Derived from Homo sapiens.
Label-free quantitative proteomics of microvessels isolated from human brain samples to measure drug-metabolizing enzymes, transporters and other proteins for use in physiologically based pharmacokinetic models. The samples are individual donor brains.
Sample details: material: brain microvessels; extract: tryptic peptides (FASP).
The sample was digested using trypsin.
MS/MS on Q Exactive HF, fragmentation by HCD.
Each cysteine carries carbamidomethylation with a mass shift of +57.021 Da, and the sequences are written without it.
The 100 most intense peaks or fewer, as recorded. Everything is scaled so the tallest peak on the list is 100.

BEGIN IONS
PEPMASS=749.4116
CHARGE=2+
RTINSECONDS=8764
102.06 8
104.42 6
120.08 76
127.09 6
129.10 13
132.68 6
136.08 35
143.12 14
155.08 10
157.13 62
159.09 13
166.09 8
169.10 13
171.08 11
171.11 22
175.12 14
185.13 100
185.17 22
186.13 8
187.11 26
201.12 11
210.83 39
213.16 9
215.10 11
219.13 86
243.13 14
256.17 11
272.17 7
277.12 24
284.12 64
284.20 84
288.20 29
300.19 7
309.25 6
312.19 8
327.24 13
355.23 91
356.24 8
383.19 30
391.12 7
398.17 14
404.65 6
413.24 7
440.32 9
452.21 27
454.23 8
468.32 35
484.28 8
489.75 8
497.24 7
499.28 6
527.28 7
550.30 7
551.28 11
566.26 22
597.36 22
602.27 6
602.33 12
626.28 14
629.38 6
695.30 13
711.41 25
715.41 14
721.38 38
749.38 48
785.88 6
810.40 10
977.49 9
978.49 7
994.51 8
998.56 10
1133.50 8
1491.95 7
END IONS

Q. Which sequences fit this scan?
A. AIVAIENPADVSVIS
Confidence: confident, 99%
Close rivals: none

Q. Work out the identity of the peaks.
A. E immonium (102.06); a2 (157.13); b2 (185.13); b2 13C (186.13); y2-H2O (201.12); y2 (219.13); internal PAD (284.12); b3 (284.20); y3-H2O (300.19); a4 (327.24); b4 (355.23); b4 13C (356.24); internal PADV (383.19); internal NPAD (398.17); internal VAIE (413.24); a5 (440.32); internal IENP (454.23); b5 (468.32); b6 (597.36); b7 (711.41); b10-NH3 (977.49); b10-NH3 13C (978.49)

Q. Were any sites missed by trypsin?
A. Zero missed sites.

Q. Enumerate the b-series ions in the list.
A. b2, b3, b4, b5, b6 and b7.